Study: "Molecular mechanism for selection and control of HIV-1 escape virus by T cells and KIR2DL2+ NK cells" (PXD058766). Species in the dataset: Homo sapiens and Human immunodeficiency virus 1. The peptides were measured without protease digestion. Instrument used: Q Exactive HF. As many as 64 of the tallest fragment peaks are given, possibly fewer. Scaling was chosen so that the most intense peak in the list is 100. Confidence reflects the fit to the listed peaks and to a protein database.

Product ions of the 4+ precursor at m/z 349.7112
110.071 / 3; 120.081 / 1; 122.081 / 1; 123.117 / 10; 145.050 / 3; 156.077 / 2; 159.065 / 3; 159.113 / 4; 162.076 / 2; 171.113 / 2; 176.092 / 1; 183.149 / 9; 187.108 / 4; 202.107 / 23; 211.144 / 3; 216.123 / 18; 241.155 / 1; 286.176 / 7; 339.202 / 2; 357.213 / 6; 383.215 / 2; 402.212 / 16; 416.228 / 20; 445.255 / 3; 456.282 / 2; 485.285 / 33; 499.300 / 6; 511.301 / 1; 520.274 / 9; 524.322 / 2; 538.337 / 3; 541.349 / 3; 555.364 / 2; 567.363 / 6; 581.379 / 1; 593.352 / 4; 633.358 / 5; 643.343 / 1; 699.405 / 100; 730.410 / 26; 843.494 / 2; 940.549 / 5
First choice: SVVAVPLPLHRAH
Assignment confidence: secure
Explained intensity: 22% | Bond coverage: 10 of 12 | Protein: Alpha-2-HS-glycoprotein (AHSG, P12763) | Protein's organism: Bos taurus
Marked peaks:
110.07,imm(H)
156.08,y1
159.11,a2
187.11,b2
286.18,b3
339.20,b4-H2O
357.21,b4
383.22,y3
456.28,b5
520.27,y4
633.36,y5
730.41,y6
843.49,y7
940.55,y8